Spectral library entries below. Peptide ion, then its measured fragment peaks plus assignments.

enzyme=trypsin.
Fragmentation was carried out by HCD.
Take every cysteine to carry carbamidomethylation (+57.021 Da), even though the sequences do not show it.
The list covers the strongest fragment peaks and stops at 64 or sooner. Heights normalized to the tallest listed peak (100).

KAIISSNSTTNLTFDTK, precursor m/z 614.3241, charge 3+
248.1608 100 y(2)
287.0115 36
311.1664 25
356.0699 41
357.0667 83
359.0635 44
378.2251 30
426.3039 33 b(4)
472.5380 28
510.2556 50 y(4)
611.3051 64 y(5)
724.3786 35 y(6)
801.4332 27 b(8)
838.4401 46 y(7)
939.4685 32 y(8)
1197.2574 50
1256.7986 28
Match confidence: confident, 99%

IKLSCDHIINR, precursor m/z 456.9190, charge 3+
147.1131 29
158.0942 11 y(1)-NH3
173.1281 21 int(LS-CO)
175.1195 45 y(1)
183.1145 13
186.1250 13
191.0807 18
197.1286 12
200.1403 15
201.1234 15 int(LS)
203.1172 12
242.1878 15 b(2)
251.1207 13
289.1610 17 y(2)
309.1019 12
402.2468 61 y(3)
413.5500 14
464.2283 31 y(7)++
500.1591 15
507.7415 100 y(8)++
515.3271 36 y(4)
562.2470 22
564.2837 69 y(9)++
585.2450 13
628.3298 26 y(10)++
652.3914 40 y(5)
726.3299 16
767.4173 34 y(6)
927.4406 18 y(7)
1014.4755 25 y(8)
1197.5662 17
Match confidence: confident, 99%

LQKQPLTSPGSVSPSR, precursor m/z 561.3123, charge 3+
155.0811 18 int(PG)
175.1189 31 y(1)
242.1502 30 b(2)
358.0832 16
359.2054 22 y(3)
393.7086 47 y(8)++
446.2349 37 y(4)
498.3020 24 b(4)
545.3047 33 y(5)
632.3434 35
673.1171 16
689.3578 100 y(7)
786.4057 96 y(8)
873.4409 32 y(9)
974.4857 35 y(10)
1184.6383 17 y(12)
Match confidence: confident, 99%

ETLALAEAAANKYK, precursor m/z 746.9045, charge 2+
154.8663 19
157.0009 19
210.0255 78
211.0097 54
212.0187 25
213.0040 32
213.0864 76 b(2)-H2O
231.0981 25 b(2)
288.1346 44
308.1622 25
326.1706 100 b(3)-H2O
344.1771 28 b(3)
397.2066 50 b(4)-H2O
415.2214 39 b(4)
438.2674 25 y(3)
552.3153 27 y(4)
556.1662 23
581.3261 25 b(6)-H2O
645.7935 27
686.3085 22
694.3817 31 y(6)
765.4227 54 y(7)
894.4696 51 y(8)
965.5121 87 y(9)
966.5016 39
1020.5138 22
1078.6041 66 y(10)
1149.6215 45 y(11)
1150.6389 27
Match confidence: confident, 99%

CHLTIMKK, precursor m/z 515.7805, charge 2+
109.0610 4
110.0708 18 imm. H
120.0807 10
129.0901 6
129.1021 100 y(1)-H2O
129.1139 7
130.0860 21 y(1)-NH3
136.0764 6
147.1126 29 y(1)
175.1192 11
183.1494 9
209.0924 6
211.1446 6
224.1768 5
226.1182 12
243.1446 10
244.1652 5
253.0752 7
257.1960 6 y(2)-H2O
260.1427 9
265.9328 7
270.1013 5 a(2)
275.2072 15 y(2)
281.0709 14
283.9425 8
298.0970 33 b(2)
307.1779 5
310.2126 6
324.2054 5
342.2182 9
343.9453 6
359.9206 6
377.9290 5
406.2533 5 y(3)
411.1813 16 b(3)
435.7649 8 y(7)++
436.2746 5
437.9339 5
449.2830 4
477.1937 5
488.7998 10
494.2214 7 b(4)-H2O
497.8060 42
506.7820 5
507.2671 7 precursor-NH3++
512.2272 8 b(4)
552.3476 5
607.3048 7 b(5)-H2O
620.3802 10 y(5)
625.3175 7 b(5)
733.4604 19 y(6)
751.4412 6
752.2887 4
756.3466 6 b(6)
897.5502 11
994.6171 9
Match confidence: confident, 99%